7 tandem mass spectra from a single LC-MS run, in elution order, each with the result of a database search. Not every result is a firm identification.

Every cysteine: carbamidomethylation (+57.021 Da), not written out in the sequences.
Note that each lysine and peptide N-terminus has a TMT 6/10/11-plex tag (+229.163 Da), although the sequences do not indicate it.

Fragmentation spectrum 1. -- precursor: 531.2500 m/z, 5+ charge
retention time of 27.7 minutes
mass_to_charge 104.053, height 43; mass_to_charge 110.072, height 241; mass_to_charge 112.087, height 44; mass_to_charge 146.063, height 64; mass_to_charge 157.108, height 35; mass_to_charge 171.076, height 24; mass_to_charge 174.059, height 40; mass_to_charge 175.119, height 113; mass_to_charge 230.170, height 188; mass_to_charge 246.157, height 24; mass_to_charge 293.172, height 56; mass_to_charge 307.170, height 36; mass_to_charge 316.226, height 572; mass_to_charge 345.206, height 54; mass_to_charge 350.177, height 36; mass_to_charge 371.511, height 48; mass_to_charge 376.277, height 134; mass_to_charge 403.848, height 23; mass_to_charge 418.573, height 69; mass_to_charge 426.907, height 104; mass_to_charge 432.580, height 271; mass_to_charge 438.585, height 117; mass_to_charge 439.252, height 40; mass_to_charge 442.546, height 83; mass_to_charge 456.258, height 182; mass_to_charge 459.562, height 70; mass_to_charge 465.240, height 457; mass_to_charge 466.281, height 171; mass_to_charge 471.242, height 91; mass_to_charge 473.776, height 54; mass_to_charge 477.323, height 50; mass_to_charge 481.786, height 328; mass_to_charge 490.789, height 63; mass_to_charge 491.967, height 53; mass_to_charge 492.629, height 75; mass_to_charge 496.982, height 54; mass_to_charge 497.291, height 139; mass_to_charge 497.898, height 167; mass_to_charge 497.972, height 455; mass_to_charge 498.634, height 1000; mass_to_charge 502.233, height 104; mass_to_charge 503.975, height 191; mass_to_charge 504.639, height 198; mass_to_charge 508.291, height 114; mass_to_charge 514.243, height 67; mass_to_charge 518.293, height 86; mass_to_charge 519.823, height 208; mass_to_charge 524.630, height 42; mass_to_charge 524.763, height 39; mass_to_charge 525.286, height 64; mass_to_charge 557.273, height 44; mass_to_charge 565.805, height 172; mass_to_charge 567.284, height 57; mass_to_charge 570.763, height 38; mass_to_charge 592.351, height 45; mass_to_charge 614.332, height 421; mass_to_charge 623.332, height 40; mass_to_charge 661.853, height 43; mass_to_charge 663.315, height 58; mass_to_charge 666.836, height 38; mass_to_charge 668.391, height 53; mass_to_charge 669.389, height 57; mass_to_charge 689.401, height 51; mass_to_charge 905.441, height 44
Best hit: VM[Oxidation]HTQCHSTPDS[Phospho]AEDVRK
Estimated confidence: 85%
Other candidates: other (prob. 15%)
Peak annotations: 376.277: y1, 316.226: y3 2+, 473.776: y6 2+, 557.273: y7 2+, 663.315: y9 2+, 442.546: y9 3+, 307.170: b3 2+, 508.291: y7-H3PO4 2+, 565.805: y8-H3PO4 2+, 614.332: y9-H3PO4 2+, 104.053: imm M, 110.072: imm H, 112.087: imm R-NH3, 230.170: intact tag

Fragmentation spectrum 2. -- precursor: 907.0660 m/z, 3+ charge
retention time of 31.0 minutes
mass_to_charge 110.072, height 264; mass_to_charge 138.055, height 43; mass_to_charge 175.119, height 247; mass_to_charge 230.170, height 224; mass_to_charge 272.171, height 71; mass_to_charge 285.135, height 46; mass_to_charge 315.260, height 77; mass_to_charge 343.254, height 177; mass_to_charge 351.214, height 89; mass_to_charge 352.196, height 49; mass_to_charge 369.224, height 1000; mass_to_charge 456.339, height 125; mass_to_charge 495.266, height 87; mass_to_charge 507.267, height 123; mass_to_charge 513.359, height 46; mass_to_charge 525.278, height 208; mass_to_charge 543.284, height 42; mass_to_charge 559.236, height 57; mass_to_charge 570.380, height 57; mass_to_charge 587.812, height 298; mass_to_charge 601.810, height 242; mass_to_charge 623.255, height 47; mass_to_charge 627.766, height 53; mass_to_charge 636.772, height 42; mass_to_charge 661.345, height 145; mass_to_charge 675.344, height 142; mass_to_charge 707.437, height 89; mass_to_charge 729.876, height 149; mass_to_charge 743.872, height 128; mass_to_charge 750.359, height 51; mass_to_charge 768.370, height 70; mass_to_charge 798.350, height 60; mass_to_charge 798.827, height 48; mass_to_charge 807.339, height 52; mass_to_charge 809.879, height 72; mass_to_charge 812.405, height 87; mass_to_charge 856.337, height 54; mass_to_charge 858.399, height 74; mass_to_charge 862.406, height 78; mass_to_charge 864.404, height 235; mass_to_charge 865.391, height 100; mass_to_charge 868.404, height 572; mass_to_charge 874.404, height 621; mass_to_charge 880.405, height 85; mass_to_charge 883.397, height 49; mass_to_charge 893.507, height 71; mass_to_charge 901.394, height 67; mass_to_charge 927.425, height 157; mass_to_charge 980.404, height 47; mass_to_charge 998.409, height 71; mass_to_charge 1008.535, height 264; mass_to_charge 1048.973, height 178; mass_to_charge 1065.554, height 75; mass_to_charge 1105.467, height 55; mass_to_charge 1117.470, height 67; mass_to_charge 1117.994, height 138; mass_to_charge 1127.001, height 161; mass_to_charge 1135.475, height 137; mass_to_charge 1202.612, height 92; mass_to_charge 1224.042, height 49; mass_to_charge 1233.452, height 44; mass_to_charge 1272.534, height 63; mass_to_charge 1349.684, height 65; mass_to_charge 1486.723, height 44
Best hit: LLGGHGEDGHFHHDDQDSS[Phospho]PPR
Estimated confidence: 95%
Peak annotations: 175.119: y1, 272.171: y2, 369.224: y3, 623.255: y5, 1233.452: y10, 856.337: y14 2+, 343.254: b1, 456.339: b2, 513.359: b3, 570.380: b4, 707.437: b5, 893.507: b7, 1008.535: b8, 1065.554: b9, 1202.612: b10, 601.810: b10 2+, 1349.684: b11, 675.344: b11 2+, 743.872: b12 2+, 812.405: b13 2+, 927.425: b15 2+, 1048.973: b17 2+, 351.214: y3-H2O, 352.196: y3-NH3, 525.278: y5-H3PO4, 768.370: y7-H3PO4, 883.397: y8-H3PO4, 998.409: y9-H3PO4, 1135.475: y10-H3PO4, 1272.534: y11-H3PO4, 636.772: y11-H3PO4 2+, 807.339: y14-H3PO4 2+, 1127.001: b19-H3PO4 2+, 1224.042: b21-H3PO4 2+, 315.260: a1, 874.404: parent-H3PO4 3+, 901.394: parent-NH3 3+, 285.135: int. HF, 110.072: imm H, 230.170: intact tag

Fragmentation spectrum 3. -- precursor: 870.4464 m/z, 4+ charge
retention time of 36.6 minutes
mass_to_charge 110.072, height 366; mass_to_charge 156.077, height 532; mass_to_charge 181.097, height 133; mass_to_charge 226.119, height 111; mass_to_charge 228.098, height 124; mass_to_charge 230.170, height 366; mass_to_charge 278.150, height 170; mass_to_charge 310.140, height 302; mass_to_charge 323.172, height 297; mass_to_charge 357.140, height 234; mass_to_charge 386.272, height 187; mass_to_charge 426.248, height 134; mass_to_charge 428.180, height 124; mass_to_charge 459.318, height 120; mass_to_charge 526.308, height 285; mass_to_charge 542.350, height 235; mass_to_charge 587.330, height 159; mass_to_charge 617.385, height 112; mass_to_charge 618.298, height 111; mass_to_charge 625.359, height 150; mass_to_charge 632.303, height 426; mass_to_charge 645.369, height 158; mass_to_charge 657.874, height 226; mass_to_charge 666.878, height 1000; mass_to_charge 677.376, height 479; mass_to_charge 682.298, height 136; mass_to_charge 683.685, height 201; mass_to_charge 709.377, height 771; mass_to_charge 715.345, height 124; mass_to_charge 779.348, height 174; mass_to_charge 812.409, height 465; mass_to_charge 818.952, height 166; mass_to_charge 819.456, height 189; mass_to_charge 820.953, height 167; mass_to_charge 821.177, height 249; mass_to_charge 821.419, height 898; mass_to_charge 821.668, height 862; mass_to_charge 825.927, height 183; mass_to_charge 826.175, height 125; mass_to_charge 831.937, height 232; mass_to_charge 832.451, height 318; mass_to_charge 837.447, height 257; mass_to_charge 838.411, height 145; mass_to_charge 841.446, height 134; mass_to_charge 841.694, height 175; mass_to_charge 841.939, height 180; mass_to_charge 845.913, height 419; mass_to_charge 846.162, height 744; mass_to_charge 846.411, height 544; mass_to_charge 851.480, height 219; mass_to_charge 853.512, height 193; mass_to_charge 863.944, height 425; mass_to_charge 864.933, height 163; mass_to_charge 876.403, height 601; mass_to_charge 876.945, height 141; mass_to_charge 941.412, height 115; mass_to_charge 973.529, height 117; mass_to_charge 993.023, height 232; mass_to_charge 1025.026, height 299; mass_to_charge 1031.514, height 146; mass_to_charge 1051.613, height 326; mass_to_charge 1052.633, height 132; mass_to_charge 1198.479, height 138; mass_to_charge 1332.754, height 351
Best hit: RPTTPAPTPTT[Phospho]PPQPPDPSKPPPGPM[Oxidation]QH
Estimated confidence: 85%
Other candidates: other (prob. 15%)
Peak annotations: 156.077: y1, 682.298: y6, 779.348: y7, 876.403: y8, 709.377: y11 2+, 863.944: y14 2+, 1025.026: y17 2+, 683.685: y17 3+, 386.272: b1, 853.512: b6, 1051.613: b8, 526.308: b8 2+, 625.359: b10 2+, 876.945: b14 2+, 1031.514: b17 2+, 618.298: y6-CH4SO, 812.409: y8-CH4SO, 677.376: y11-CH4SO 2+, 993.023: y17-CH4SO 2+, 1332.754: b11-H3PO4, 666.878: b11-H3PO4 2+, 310.140: int. PPD, 323.172: int. PPQ, 542.350: int. PSK, 632.303: int. PPQPPD, 851.480: int. PPDPSK, 110.072: imm H, 230.170: intact tag

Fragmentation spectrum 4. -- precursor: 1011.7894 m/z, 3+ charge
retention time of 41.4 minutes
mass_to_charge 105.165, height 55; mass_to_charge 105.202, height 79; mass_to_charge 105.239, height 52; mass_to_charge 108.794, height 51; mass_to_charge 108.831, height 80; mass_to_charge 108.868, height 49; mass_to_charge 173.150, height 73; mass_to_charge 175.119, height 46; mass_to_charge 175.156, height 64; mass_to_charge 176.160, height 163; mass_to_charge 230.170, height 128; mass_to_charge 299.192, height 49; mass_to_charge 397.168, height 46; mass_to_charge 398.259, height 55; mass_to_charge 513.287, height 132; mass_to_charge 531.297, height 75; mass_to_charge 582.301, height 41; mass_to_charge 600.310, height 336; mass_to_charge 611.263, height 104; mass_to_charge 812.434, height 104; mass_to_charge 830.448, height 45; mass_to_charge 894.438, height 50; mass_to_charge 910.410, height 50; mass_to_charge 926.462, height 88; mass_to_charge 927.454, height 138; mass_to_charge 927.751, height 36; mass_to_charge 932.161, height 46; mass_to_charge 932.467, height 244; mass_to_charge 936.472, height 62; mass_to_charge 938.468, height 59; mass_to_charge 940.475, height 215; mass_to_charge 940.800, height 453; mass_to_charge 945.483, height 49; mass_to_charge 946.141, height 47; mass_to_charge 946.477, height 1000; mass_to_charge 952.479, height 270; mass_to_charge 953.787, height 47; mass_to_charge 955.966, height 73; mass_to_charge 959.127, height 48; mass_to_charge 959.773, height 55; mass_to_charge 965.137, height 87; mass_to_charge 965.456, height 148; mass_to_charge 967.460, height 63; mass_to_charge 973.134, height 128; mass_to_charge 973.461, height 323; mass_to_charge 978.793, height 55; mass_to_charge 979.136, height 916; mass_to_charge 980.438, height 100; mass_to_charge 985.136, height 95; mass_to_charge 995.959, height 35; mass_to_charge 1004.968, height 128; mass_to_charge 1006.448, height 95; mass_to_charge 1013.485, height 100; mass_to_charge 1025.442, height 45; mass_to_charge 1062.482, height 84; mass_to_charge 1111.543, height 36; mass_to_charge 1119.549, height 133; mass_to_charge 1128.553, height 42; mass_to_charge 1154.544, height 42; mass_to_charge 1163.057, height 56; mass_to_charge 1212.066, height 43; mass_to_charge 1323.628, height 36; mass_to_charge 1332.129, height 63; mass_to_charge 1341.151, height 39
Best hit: S[Phospho]VDALDDINRPGSTESGRSS[Phospho]PPSSGR
Estimated confidence: 65%
Other candidates: S[Phospho]VDALDDINRPGSTESGRS[Phospho]SPPSSGR (prob. 5%); S[Phospho]VDALDDINRPGSTES[Phospho]GRSSPPSSGR (prob. 5%); S[Phospho]VDALDDINRPGS[Phospho]TESGRSSPPSSGR (prob. 5%); other (prob. 20%)
The site of the modification is ambiguous.
Peak annotations, assuming the first: 175.119: y1, 600.310: y6, 1004.968: y19 2+, 1062.482: y20 2+, 1212.066: y23 2+, 397.168: b1, 611.263: b3, 910.410: b6, 1025.442: b7, 582.301: y6-H2O, 955.966: y19-H3PO4 2+, 995.959: y19-H2O 2+, 1013.485: y20-H3PO4 2+, 1163.057: y23-H3PO4 2+, 398.259: b2-H3PO4, 513.287: b3-H3PO4, 812.434: b6-H3PO4, 927.454: b7-H3PO4, 979.136: parent-H3PO4 3+, 230.170: intact tag

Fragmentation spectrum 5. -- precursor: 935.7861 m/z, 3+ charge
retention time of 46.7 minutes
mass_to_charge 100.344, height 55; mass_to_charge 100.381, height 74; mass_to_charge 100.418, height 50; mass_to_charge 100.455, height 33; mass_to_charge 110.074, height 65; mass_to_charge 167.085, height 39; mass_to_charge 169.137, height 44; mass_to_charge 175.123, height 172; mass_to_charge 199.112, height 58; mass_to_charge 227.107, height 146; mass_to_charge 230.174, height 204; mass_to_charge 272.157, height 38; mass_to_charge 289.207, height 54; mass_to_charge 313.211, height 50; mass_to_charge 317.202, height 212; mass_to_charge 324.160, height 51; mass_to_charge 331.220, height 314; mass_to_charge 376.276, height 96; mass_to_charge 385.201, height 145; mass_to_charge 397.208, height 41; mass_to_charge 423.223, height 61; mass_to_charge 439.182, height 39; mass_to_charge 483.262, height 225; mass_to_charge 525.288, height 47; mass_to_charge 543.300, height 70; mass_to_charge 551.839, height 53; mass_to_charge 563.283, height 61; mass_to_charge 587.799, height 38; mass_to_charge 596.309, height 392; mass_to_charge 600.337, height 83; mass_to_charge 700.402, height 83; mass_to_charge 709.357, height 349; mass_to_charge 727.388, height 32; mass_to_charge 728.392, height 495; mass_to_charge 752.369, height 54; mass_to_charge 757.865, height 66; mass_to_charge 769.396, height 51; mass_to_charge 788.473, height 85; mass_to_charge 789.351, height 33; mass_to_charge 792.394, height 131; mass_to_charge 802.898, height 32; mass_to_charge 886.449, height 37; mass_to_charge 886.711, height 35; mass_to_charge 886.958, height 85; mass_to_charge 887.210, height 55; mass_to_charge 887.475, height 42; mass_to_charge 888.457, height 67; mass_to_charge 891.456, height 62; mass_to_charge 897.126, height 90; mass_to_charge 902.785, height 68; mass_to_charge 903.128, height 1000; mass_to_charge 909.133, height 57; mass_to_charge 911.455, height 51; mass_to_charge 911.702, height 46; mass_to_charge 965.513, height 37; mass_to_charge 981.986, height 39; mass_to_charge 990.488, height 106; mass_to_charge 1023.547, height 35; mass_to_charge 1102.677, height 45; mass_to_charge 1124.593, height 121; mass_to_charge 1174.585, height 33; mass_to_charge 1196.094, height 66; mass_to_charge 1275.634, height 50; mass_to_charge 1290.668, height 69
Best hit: SPWQPPTTPS[Phospho]PEPEPVPEPDRR
Estimated confidence: 99%
Peak annotations: 331.220: y2, 543.300: y4, 272.157: y4 2+, 769.396: y6, 385.201: y6 2+, 965.513: y8, 483.262: y8 2+, 596.309: y10 2+, 709.357: y12 2+, 317.202: b1, 600.337: b3, 728.392: b4, 1023.547: b7, 1124.593: b8, 313.211: y2-H2O, 525.288: y4-H2O, 752.369: y6-NH3, 1174.585: y10-NH3, 587.799: y10-NH3 2+, 792.394: y14-H3PO4 2+, 990.488: y18-H3PO4 2+, 1196.094: y21-H3PO4 2+, 1290.668: b10-H3PO4, 289.207: a1, 700.402: a4, 903.128: parent-H3PO4 3+, 397.208: int. PPTT, 423.223: int. PEPV, 439.182: int. PEPD

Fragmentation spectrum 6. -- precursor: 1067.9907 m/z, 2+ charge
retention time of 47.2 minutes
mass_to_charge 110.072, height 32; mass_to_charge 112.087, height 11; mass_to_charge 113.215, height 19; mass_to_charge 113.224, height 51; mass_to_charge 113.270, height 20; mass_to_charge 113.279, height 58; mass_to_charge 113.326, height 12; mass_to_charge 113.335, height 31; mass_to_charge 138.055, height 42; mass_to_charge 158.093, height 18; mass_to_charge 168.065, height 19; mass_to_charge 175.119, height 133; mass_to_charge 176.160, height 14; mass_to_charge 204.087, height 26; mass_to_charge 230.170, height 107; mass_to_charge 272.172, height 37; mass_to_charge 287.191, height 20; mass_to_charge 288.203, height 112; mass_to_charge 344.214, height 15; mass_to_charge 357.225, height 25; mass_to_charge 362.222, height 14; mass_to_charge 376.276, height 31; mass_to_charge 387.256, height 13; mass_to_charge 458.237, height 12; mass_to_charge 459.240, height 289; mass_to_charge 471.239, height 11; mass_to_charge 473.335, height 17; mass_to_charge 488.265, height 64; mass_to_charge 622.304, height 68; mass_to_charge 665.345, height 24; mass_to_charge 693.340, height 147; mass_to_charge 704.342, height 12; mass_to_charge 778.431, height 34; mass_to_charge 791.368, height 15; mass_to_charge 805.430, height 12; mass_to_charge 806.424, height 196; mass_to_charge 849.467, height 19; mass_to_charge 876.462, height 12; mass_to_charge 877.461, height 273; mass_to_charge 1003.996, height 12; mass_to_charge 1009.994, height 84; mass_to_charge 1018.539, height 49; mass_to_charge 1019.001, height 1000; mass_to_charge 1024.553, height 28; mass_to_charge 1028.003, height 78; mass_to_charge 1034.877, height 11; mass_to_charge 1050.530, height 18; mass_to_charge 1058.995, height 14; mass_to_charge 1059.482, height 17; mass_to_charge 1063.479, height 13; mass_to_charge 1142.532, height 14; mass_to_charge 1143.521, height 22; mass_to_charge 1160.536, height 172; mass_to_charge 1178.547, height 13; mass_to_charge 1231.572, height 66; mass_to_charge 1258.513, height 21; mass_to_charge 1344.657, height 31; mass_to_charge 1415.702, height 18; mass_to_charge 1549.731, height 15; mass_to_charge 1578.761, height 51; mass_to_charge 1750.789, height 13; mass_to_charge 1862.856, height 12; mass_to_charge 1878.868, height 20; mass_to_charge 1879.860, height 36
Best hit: GGDYALAPGSQSSEMS[Phospho]LR
Estimated confidence: 99%
Peak annotations: 175.119: y1, 288.203: y2, 1258.513: y11, 287.191: b1, 344.214: b2, 459.240: b3, 622.304: b4, 693.340: b5, 806.424: b6, 877.461: b7, 1549.731: b14, 158.093: y1-NH3, 357.225: y3-H3PO4, 488.265: y4-H3PO4, 704.342: y6-H3PO4, 791.368: y7-H3PO4, 1063.479: y10-H3PO4, 1160.536: y11-H3PO4, 1231.572: y12-H3PO4, 1344.657: y13-H3PO4, 1415.702: y14-H3PO4, 1578.761: y15-H3PO4, 665.345: a5, 778.431: a6, 849.467: a7, 1019.001: parent-H3PO4 2+, 1059.482: parent-NH3 2+, 112.087: imm R-NH3, 230.170: intact tag

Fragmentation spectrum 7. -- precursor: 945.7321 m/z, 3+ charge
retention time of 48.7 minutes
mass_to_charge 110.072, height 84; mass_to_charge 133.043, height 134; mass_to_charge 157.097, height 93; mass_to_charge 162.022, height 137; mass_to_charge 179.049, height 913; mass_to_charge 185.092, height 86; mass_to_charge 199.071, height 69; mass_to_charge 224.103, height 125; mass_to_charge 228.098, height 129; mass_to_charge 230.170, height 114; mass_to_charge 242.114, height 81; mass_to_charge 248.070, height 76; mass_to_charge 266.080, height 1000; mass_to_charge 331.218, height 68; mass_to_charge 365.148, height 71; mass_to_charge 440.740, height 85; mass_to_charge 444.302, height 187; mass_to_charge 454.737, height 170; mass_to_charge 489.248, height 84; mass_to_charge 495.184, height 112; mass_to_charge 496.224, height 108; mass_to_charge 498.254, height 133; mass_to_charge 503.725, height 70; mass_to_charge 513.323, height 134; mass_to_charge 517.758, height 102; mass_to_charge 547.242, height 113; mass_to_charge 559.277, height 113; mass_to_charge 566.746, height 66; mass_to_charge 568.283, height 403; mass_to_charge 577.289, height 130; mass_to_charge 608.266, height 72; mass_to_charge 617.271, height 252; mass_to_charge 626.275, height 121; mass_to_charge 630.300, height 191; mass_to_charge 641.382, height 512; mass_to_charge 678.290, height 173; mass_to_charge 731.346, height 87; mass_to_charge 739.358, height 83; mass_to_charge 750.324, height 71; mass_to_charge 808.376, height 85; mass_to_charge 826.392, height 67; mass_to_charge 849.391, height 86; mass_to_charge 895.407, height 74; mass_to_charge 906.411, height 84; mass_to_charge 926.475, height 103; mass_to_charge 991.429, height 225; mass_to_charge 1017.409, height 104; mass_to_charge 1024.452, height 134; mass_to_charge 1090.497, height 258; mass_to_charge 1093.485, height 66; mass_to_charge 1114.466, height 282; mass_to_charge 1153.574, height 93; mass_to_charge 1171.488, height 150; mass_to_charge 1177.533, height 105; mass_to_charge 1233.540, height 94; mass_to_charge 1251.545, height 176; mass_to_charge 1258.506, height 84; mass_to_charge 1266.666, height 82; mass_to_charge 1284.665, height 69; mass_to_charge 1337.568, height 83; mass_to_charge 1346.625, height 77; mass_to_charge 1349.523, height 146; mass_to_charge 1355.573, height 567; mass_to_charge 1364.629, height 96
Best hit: TLS[Phospho]QSS[Phospho]ESGTLPSGPPGHTMEVSC
Estimated confidence: 85%
Other candidates: TLS[Phospho]QS[Phospho]SESGTLPSGPPGHTMEVSC (prob. 10%); TLS[Phospho]QSSES[Phospho]GTLPSGPPGHTMEVSC (prob. 5%)
The site of the modification is ambiguous.
Peak annotations, assuming the first: 179.049: y1, 266.080: y2, 365.148: y3, 1017.409: y9, 1114.466: y10, 1171.488: y11, 1355.573: y13, 678.290: y13 2+, 331.218: b1, 444.302: b2, 739.358: b4, 826.392: b5, 248.070: y2-H2O, 1337.568: y13-H2O, 513.323: b3-H3PO4, 641.382: b4-H3PO4, 808.376: b5-H2O, 895.407: b6-H3PO4, 1024.452: b7-H3PO4, 1349.523: b10-H2O, 157.097: int. PS-CO, 185.092: int. PS, 224.103: int. PSG-H2O, 242.114: int. PSG, 110.072: imm H, 133.043: imm C(cam), 230.170: intact tag

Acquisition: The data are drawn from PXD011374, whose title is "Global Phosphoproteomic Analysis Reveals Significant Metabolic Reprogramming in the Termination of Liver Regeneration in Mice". Origin (species): Mus musculus. The peptides result from digestion with trypsin. Instrument: Q Exactive Plus (fragmentation by HCD).